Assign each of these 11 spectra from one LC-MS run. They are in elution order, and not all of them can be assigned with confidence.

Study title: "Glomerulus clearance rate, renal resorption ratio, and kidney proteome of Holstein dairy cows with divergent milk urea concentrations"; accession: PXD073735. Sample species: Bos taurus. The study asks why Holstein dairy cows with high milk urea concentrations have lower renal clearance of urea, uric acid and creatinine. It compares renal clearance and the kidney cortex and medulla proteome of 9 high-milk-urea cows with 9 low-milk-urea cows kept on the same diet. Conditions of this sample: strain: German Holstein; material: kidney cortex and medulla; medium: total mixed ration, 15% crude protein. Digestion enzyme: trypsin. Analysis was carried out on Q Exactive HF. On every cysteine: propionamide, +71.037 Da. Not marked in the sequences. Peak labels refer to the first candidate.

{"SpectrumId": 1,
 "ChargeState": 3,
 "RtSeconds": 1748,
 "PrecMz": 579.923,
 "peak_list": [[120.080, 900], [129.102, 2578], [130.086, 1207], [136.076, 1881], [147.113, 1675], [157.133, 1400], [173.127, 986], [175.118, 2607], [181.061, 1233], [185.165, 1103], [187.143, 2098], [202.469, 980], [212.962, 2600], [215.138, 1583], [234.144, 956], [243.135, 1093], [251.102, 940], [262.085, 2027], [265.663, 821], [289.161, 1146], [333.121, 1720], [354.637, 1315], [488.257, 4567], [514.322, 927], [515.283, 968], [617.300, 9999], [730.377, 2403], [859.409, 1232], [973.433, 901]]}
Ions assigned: y1 +R at 175.12, y2 +N at 289.16, y4 +AQ at 488.26, y5 +E at 617.30, y6 +I at 730.38, b2 +NM[+15.9949] at 262.09, b3 +A at 333.12, int. EI-CO at 215.14, int. EI at 243.14
Top hit: NM[+15.9949]ALDM[+15.9949]GNEIEAQNR (99%)
Calculated monoisotopic mass: 1736.7458 Da; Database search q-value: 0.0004; Protein's organism: Bos taurus

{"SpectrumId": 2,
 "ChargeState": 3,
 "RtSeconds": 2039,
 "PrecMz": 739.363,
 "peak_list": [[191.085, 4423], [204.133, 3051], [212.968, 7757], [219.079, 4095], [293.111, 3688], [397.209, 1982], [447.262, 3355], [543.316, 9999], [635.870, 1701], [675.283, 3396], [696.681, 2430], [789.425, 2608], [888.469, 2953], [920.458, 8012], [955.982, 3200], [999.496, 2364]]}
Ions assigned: y7 at 789.43, y17²⁺ at 920.46, y18²⁺ +A at 955.98, y19²⁺ +S at 999.50, b2 +M[+15.9949]A at 219.08, y17-CH4SO²⁺ at 888.47, a2 at 191.09
Top hit: M[+15.9949]ASAPTSYGNTTTKPM[+15.9949]GLLSR (60%)

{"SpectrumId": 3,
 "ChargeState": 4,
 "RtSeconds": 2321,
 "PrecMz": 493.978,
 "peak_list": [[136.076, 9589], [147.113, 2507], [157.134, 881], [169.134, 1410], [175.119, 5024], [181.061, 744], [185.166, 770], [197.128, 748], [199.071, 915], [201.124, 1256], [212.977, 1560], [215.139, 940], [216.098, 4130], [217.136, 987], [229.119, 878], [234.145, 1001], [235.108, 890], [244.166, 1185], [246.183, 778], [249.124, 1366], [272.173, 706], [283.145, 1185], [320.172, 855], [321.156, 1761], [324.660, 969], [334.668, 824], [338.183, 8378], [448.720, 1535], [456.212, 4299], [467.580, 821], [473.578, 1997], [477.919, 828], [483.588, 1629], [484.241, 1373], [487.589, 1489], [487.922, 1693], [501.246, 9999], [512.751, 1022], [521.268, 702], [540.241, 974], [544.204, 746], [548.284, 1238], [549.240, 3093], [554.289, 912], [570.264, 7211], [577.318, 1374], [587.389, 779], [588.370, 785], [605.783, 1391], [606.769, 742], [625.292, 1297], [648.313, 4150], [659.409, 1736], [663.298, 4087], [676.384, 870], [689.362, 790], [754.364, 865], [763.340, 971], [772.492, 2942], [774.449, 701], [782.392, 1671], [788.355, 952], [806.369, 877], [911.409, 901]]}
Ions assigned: y1 +R at 175.12, y2 +Y at 338.18, y3 +Y at 501.25, y4 +F at 648.31, y4²⁺ at 324.66, y5 +D at 763.34, b2 +ID at 229.12, b4 +YR at 548.28, b6 +PH at 782.39, b8²⁺ +GG at 448.72, b9²⁺ +A at 484.24, b10²⁺ +G at 512.75, b11²⁺ +D at 570.26, b12²⁺ +A at 605.78, b13²⁺ +D at 663.30, y2-H2O at 320.17, y2-NH3 at 321.16, a2 at 201.12, imm Y at 136.08
Top hit: IDYRPHGGAGDADFYYR (99%)
Calculated monoisotopic mass: 1971.8864 Da; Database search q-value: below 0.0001; Protein's organism: Bos taurus

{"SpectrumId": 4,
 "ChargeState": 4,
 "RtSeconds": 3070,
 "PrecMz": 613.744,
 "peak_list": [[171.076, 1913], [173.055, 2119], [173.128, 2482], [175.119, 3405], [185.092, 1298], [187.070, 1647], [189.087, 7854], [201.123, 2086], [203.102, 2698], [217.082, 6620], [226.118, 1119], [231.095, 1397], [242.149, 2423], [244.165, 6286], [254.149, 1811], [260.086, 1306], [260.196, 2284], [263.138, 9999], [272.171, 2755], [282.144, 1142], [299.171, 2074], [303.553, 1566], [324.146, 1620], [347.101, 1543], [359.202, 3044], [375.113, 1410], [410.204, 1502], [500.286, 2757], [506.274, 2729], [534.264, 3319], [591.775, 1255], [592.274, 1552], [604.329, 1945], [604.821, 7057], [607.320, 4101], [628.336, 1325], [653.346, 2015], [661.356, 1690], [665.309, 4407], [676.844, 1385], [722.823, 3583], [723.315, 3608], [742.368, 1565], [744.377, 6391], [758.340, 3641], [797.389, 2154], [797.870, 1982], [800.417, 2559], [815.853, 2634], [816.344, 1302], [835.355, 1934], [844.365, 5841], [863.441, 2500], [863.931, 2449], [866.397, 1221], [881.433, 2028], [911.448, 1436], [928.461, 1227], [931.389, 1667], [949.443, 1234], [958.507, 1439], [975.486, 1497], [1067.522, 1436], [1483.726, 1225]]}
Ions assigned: y1 +R at 175.12, y3 +PS at 359.20, y4 +F at 506.27, y5 +T at 607.32, y6 +H at 744.38, y7 +H at 881.43, y8 +W at 1067.52, y8²⁺ at 534.26, y9²⁺ +D at 591.78, y10²⁺ +F at 665.31, y11²⁺ +D at 722.82, y12²⁺ +A at 758.34, y13²⁺ +D at 815.85, y14²⁺ +G at 844.37, y15²⁺ +C at 931.39, b2 +SE at 217.08, y14-H2O²⁺ at 835.36, a2 at 189.09, int. DG at 173.06, int. PS at 185.09, int. DA at 187.07, int. DGS at 260.09, int. WH at 324.15, int. DCG at 347.10, int. DGSD at 375.11, y9²⁺+i at 592.27
Top hit: SEDGSDCGDADFDWHHTFPSR (99%)
Calculated monoisotopic mass: 2450.9458 Da; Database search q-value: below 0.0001; Protein's organism: Bos taurus

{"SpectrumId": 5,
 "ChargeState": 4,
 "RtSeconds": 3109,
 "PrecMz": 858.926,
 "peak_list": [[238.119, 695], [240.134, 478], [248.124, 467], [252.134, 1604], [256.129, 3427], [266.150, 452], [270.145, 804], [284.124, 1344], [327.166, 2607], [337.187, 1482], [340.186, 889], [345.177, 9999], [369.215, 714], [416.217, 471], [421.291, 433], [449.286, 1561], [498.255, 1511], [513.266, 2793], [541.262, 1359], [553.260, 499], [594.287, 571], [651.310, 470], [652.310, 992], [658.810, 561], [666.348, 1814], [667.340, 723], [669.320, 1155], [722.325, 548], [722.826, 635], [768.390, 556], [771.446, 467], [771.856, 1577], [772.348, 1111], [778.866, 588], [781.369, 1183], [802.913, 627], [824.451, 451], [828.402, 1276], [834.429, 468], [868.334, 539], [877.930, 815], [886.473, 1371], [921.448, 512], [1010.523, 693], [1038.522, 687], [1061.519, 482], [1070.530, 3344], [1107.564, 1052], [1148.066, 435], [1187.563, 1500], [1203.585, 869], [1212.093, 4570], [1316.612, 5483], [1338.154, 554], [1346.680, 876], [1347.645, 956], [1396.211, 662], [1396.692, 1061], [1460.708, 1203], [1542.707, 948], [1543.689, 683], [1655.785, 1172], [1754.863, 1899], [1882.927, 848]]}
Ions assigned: y3 +ASA at 248.12, y4 +P at 345.18, y5 +A at 416.22, y6 +P at 513.27, y11 at 1010.52, b4 at 449.29, b7 +PPQ at 771.45, b8 +D at 886.47, b11 +GED at 1187.56, b11²⁺ at 594.29, b12 +E at 1316.61, b12²⁺ at 658.81, b14 +PE at 1542.71, b14²⁺ at 771.86, b15 +L at 1655.79, b15²⁺ at 828.40, b16 +V at 1754.86, b16²⁺ at 877.93, b17 +Q at 1882.93, b19²⁺ +KE at 1070.53, b22²⁺ +PGE at 1212.09, b25²⁺ +PTA at 1346.68, b26²⁺ +V at 1396.21, b27²⁺ +E at 1460.71, y4-H2O at 327.17, b19-H2O²⁺ at 1061.52, b22-NH3²⁺ at 1203.59, b25-NH3²⁺ at 1338.15, a4 at 421.29, int. PAS-H2O at 238.12, int. APA at 240.13, int. PTA-H2O at 252.13, int. PAS at 256.13, int. PAP at 266.15, int. PTA at 270.15, int. EPG at 284.12, int. PAPA at 337.19, int. PEL at 340.19, int. PTAV at 369.22, int. PTAVE at 498.26, int. PGEPTA at 553.26
Top hit: VLVHPPQDGEDEPELVQKEPGEPTAVEPAPASA (99%)
Calculated monoisotopic mass: 3431.6733 Da; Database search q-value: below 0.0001; Protein's organism: Bos taurus

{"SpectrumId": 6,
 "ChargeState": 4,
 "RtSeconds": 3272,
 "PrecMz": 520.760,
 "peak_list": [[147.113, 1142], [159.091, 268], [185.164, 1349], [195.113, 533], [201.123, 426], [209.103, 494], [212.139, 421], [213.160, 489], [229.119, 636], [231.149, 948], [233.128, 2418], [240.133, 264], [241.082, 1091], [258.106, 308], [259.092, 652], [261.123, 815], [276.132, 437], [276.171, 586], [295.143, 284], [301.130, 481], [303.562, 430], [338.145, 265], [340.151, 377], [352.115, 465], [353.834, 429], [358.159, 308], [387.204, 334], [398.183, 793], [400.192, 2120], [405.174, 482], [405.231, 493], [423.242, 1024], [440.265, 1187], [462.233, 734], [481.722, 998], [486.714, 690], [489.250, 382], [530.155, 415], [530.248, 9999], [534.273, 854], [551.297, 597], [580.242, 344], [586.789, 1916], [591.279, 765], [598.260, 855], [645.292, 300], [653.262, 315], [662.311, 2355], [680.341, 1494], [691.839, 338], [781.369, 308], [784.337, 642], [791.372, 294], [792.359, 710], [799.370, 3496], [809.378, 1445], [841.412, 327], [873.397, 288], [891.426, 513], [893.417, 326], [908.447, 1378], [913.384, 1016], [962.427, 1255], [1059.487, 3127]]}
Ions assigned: y1 +K at 147.11, y3 +WE at 462.23, y4 +E at 591.28, y5 +A at 662.31, y6 +H at 799.37, y6²⁺ at 400.19, y7 +Y at 962.43, y7²⁺ at 481.72, y8 +P at 1059.49, y8²⁺ at 530.25, y8³⁺ at 353.83, y9²⁺ +I at 586.79, b2 +KF at 276.17, b3 +F at 423.24, b4 +Q at 551.30, b5 +E at 680.34, b6 +E at 809.38, b7 +V at 908.45, y5-NH3 at 645.29, y6-H2O at 781.37, y11-H2O²⁺ at 691.84, b3-H2O at 405.23, b4-NH3 at 534.27, b6-H2O at 791.37, b6-NH3 at 792.36, b7-NH3 at 891.43, int. VI-CO at 185.16, int. EV-CO at 201.12, int. HA at 209.10, int. VI at 213.16, int. EV at 229.12, int. PY-CO at 233.13, int. EE-H2O at 241.08, int. QE at 258.11, int. EE at 259.09, int. PY at 261.12, int. FQ at 276.13, int. FF at 295.14, int. YH at 301.13, int. HAE at 338.15, int. EEV-H2O at 340.15, int. EEV at 358.16, int. PYH at 398.18, int. FQE at 405.17, int. PYHAE at 598.26, int. PYHAEW at 784.34, imm W at 159.09
Top hit: KFFQEEVIPYHAEWEK (99%)
Calculated monoisotopic mass: 2079.0102 Da; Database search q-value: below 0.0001; Protein's organism: Bos taurus

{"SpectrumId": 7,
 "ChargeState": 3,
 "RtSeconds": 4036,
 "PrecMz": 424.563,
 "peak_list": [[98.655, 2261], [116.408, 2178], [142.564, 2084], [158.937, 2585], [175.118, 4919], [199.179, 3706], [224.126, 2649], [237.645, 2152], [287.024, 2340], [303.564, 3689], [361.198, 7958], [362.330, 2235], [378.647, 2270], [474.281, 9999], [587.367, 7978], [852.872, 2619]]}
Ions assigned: y1 +R at 175.12, y2 +W at 361.20, y3 +I at 474.28, y3²⁺ at 237.65, y4 +L at 587.37
Top hit: VDNADGLLIWR (90%)
Calculated monoisotopic mass: 1270.6670 Da; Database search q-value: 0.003; Protein's organism: Bos taurus

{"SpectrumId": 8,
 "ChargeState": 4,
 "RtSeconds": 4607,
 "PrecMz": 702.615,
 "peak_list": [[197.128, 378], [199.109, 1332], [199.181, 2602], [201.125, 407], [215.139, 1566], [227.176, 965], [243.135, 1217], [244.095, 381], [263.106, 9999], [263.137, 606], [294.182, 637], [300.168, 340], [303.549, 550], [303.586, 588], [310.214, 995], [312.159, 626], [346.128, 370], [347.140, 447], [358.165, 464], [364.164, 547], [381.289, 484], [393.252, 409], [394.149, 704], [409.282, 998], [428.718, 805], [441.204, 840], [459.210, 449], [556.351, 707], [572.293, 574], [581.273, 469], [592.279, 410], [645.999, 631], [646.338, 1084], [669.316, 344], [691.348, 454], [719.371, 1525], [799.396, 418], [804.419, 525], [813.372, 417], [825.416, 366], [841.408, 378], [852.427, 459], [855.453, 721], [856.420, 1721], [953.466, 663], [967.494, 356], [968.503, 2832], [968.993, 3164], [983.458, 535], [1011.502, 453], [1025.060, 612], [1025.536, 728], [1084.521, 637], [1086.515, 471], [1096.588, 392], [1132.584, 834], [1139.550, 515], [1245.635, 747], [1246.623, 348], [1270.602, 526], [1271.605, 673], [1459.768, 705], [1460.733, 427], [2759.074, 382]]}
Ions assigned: y6 at 719.37, y7 +H at 856.42, y7²⁺ at 428.72, y9 +YL at 1132.58, y10 +I at 1245.64, y12 +DV at 1459.77, y14²⁺ +HI at 855.45, y16²⁺ +PE at 968.50, y16³⁺ at 646.00, y17²⁺ +I at 1025.06, b2 +IL at 227.18, b18-H2O²⁺ at 967.49, a2 at 199.18, int. GEG at 244.10, int. GM[+15.9949]AA at 347.14, int. PEH at 364.16, int. PEHID at 592.28, int. PEHIDV at 691.35, y16³⁺+i at 646.34
Top hit: ILGEGM[+15.9949]AAIPEHIDVIYLHGFGWPR (90%)
Calculated monoisotopic mass: 2806.4265 Da; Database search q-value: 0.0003; Protein's organism: Bos taurus

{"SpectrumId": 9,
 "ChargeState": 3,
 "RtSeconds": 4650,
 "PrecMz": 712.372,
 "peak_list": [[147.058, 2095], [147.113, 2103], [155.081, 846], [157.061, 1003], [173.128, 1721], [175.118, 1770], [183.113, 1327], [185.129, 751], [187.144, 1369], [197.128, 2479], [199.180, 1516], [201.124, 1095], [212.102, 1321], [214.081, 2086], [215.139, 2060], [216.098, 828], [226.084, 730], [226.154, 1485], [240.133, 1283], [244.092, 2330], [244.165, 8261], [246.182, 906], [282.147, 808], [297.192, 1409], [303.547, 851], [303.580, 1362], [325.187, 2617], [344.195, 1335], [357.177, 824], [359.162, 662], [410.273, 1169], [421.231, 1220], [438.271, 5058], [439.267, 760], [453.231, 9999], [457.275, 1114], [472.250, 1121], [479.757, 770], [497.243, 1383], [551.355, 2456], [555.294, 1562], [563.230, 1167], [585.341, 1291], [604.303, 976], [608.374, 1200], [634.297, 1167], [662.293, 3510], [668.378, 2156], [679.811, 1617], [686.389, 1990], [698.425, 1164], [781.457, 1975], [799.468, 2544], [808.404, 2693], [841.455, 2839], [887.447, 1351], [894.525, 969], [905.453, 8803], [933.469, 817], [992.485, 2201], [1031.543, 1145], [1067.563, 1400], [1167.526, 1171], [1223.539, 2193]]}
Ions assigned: y1 +K at 147.11, y2 +P at 244.17, y4 +NV at 457.28, y5 +M[+15.9949] at 604.30, y7 +GF at 808.40, y8 +P at 905.45, y8²⁺ at 453.23, y9 +S at 992.49, y11 +GC at 1223.54, y17²⁺ at 887.45, b2 +LT at 215.14, b7 at 686.39, b8 +L at 799.47, y2-H2O at 226.15, y4-H2O at 439.27, y8-CH4SO at 841.46, y8-CH4SO²⁺ at 421.23, b2-H2O at 197.13, b3-H2O at 344.20, b6-H2O at 555.29, b7-H2O at 668.38, b8-H2O at 781.46, a2 at 187.14, int. PG at 155.08, int. PGG at 212.10, int. PGGL at 325.19, int. PGGLL at 438.27, int. PGGLLI at 551.36, int. PGFM[+15.9949]N at 563.23, int. PGFM[+15.9949]NV at 662.29
Top hit: LTFPGGLLIGCSPGFM[+15.9949]NVPK (99%)
Calculated monoisotopic mass: 2134.0955 Da; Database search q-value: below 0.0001; Protein's organism: Bos taurus

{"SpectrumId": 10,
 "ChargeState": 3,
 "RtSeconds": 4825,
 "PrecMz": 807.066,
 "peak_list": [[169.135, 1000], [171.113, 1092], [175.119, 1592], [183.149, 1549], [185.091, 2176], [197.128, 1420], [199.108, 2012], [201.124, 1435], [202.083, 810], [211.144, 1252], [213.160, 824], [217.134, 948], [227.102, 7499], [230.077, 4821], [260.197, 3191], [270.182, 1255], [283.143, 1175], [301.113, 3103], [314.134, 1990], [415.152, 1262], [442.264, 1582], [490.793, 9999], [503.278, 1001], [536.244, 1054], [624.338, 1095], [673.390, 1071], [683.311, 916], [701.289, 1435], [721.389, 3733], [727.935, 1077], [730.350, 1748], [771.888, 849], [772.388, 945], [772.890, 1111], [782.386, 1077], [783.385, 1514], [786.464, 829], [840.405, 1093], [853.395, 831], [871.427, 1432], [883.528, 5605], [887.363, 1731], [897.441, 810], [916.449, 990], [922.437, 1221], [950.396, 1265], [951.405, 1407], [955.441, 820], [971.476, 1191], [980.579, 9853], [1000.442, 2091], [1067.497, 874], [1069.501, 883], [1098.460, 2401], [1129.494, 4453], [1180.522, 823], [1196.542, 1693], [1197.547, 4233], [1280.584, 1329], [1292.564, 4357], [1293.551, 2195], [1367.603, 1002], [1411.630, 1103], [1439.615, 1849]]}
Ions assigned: y2 +LK at 260.20, y4 +QD at 503.28, y6 +AV at 673.39, y7 +L at 786.46, y8 +P at 883.53, y8²⁺ at 442.26, y9 +P at 980.58, y9²⁺ at 490.79, b6 at 701.29, b7 +W at 887.36, b8 +L at 1000.44, b9 +E at 1129.49, b10 +Y at 1292.56, b11 +F at 1439.62, a11 at 1411.63, int. PLAVQD at 624.34
Top hit: FSEAEHWLEYFPPLAVQDLK (90%)
Calculated monoisotopic mass: 2418.1896 Da; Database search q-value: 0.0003; Protein's organism: Bos taurus

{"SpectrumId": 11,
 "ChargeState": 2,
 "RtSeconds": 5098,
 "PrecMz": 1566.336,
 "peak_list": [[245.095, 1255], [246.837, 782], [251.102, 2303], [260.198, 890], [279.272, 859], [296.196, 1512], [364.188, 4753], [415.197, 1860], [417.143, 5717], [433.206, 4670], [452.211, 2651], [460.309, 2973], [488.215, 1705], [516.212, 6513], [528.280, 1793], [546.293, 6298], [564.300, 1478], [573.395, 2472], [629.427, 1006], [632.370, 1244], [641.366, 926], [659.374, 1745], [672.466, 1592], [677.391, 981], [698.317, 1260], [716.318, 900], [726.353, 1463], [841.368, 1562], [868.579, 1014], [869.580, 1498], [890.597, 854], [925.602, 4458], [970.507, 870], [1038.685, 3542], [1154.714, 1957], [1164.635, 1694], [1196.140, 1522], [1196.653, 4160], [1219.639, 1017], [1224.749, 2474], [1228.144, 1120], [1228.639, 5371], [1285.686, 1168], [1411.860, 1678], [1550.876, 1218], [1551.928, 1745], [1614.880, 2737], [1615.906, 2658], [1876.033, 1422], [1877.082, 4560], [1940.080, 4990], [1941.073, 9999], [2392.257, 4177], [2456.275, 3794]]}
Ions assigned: y2 +LK at 260.20, y4 +SL at 460.31, y5 +L at 573.40, y6 +V at 672.47, y8 +PV at 868.58, y9 +G at 925.60, y10 +L at 1038.69, y12 +AD at 1224.75, y19 at 1940.08, y24²⁺ at 1228.14, b2 +SY at 251.10, b3 +L at 364.19, b5 +LS at 564.30, b6 +L at 677.39, y24-CH4SO²⁺ at 1196.14, y24-NH3²⁺ at 1219.64, b5-H2O at 546.29, b6-H2O at 659.37, int. PVV at 296.20, int. LPM[+15.9949]G at 415.20, int. PM[+15.9949]GD at 417.14, int. PM[+15.9949]GDV at 516.21, y19+i at 1941.07
Top hit: SYLLSLPM[+15.9949]GDVPIDGM[+15.9949]SVADLGPVVLSLLK (90%)
Calculated monoisotopic mass: 3130.6546 Da; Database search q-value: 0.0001; Protein's organism: Bos taurus